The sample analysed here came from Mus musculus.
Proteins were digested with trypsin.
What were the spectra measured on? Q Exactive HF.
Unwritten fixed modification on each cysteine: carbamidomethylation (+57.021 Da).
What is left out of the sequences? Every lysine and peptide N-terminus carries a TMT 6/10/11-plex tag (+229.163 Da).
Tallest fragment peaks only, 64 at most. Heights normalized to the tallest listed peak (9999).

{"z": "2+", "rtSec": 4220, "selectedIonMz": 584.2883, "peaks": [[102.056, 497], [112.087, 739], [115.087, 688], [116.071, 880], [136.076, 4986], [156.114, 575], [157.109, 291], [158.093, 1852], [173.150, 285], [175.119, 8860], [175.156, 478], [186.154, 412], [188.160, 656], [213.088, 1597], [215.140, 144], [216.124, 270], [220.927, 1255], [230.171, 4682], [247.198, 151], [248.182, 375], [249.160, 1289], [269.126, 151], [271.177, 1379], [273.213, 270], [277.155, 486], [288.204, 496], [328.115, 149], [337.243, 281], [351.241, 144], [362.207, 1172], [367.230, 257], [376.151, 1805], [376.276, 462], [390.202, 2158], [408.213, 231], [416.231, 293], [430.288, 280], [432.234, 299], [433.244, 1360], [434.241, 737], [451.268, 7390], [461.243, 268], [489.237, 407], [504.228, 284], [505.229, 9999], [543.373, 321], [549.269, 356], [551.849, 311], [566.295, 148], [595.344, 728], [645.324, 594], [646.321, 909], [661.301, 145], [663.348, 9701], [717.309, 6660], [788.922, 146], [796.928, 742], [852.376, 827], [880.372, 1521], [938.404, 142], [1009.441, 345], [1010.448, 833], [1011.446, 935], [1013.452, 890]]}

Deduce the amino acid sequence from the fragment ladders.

A neutral mass of 1166.562 Da follows from the precursor at m/z 584.2883 with charge 2+.

The y series is read from the C-terminus and starts from water plus a proton (19.018):
y1 175.119: +156.101 = R
y2 288.204: +113.085 = L/I
y3 451.268: +163.064 = Y
y4 566.295: +115.027 = D
y5 663.348: +97.053 = P
Step from the last y ion to MH+: 504.22 = a gap, perhaps C(+57.02) + D, after taking off the terminal +229.16

Stepping through the b ions from the N-terminus, beginning from a proton (1.007):
b1 390.202: +389.195 = C(+57.02) with the terminal +229.16
b2 505.229: +115.027 = D
b4 717.309: +212.080 = a gap, perhaps D + P
b5 880.372: +163.063 = Y
MH+ less water exceeds the last b ion by 269.19, corresponding to a gap, perhaps L/I + R

With a calculated mass of 1166.559 Da, CDPDYLR is the matched peptide. These steps cannot tell L from I.

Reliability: 99%
Annotation:
  112.087 imm R-NH3
  136.076 imm Y
  157.109 y1-H2O
  158.093 y1-NH3
  175.119 y1
  213.088 int(DP)
  230.171 tag ion
  249.160 int(YL-CO)
  271.177 y2-NH3
  277.155 int(YL)
  288.204 y2
  328.115 int(DPD)
  362.207 a1
  376.151 int(PDY)
  390.202 b1
  434.241 y3-NH3
  451.268 y3
  489.237 int(PDYL)
  505.229 b2
  549.269 y4-NH3
  566.295 y4
  646.321 y5-NH3
  663.348 y5
  717.309 b4
  852.376 a5
  880.372 b5